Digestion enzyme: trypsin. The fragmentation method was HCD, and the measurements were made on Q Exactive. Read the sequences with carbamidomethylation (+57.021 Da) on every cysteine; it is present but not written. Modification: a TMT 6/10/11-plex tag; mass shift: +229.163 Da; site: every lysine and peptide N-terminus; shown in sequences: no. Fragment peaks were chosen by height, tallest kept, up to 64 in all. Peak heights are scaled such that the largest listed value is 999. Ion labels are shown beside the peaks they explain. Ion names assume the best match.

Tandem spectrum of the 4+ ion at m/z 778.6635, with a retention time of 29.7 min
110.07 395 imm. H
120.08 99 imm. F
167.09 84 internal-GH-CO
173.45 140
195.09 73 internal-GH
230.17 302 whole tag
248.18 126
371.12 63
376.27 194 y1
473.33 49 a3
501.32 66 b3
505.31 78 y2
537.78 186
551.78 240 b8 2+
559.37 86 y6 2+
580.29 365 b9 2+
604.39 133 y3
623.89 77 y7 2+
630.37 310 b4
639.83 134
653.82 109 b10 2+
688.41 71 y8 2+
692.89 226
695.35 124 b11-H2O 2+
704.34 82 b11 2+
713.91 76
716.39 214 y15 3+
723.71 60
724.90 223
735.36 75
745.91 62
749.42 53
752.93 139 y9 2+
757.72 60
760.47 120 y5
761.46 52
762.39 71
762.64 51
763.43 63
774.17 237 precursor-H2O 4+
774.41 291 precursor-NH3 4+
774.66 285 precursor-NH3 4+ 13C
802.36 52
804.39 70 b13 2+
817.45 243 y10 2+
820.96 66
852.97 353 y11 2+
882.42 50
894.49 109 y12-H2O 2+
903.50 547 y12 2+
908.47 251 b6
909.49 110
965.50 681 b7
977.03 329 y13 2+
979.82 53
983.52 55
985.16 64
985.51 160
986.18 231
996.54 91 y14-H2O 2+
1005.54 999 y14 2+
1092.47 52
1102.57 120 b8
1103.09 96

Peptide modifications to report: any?
None.

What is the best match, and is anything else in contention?
1. SLAEFMGHGFTAEEEEKGVVEK 0.99

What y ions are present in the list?
y1, y2, y3, y5, y6, y7, y8, y9, y10, y11, y12, y13, y14 and y15.

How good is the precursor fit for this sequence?
With a calculated m/z of 778.6623, the error comes to +1.5 ppm.

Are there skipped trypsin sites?
1, C-terminal to K17.

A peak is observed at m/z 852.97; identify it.
At m/z 852.97: y11 2+, corresponding to the last 11 residues (AEEEEKGVVEK), charge 2+.